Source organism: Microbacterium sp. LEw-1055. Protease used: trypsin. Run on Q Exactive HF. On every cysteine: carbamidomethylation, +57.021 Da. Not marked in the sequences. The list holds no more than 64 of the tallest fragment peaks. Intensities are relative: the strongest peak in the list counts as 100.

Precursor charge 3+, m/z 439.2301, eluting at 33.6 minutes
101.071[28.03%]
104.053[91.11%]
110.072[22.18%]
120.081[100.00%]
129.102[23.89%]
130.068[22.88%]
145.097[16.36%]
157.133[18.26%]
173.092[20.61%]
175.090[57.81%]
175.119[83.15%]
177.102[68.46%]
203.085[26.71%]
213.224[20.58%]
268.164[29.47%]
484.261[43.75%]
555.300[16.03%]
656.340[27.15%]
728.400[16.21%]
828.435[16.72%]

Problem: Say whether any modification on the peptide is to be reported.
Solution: None.

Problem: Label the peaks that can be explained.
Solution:
y1 175.119
y4 484.261
y5 555.300
y6 656.340
y8 828.435
b2 203.085
a2 175.090
int TA-28 145.097
int TA 173.092
imm M 104.053
imm H 110.072

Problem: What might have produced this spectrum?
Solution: MALTATATAATHR 99%